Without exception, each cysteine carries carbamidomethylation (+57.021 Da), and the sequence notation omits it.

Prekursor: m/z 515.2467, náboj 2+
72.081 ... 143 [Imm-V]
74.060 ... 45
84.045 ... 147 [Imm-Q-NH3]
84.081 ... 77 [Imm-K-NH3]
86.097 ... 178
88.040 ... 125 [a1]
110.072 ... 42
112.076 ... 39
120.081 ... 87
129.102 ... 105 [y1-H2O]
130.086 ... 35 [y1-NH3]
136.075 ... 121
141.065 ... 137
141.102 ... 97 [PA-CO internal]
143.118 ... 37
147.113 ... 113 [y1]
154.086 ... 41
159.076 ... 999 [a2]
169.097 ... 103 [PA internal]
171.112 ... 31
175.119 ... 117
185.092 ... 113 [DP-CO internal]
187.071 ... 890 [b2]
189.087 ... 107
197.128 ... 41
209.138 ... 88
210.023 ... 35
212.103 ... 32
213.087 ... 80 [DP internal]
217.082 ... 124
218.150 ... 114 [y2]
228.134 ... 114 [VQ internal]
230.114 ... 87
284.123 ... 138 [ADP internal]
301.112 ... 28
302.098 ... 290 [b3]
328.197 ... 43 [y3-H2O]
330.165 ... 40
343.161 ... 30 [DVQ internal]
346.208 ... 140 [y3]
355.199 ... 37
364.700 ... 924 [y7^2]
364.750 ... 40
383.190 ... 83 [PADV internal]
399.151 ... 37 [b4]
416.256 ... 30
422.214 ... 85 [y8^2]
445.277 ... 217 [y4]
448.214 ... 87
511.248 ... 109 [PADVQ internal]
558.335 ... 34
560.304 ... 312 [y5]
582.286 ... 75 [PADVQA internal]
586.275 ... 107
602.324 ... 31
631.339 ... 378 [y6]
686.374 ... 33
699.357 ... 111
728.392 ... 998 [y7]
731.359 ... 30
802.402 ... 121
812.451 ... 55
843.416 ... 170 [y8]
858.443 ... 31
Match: DADPADVQAK
Conf.: 99%
Mods: none; Monoisotopic mass: 1028.4775 Da; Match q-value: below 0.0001; Observed mass: 1028.479 Da; Residues the ladder does not order: D1-A2

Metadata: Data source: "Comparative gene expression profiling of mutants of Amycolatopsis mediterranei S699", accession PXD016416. Sample species: Amycolatopsis mediterranei S699. Experimental condition: material: cells. Proteins were proteolysed with trypsin. Spectrometer: Q Exactive.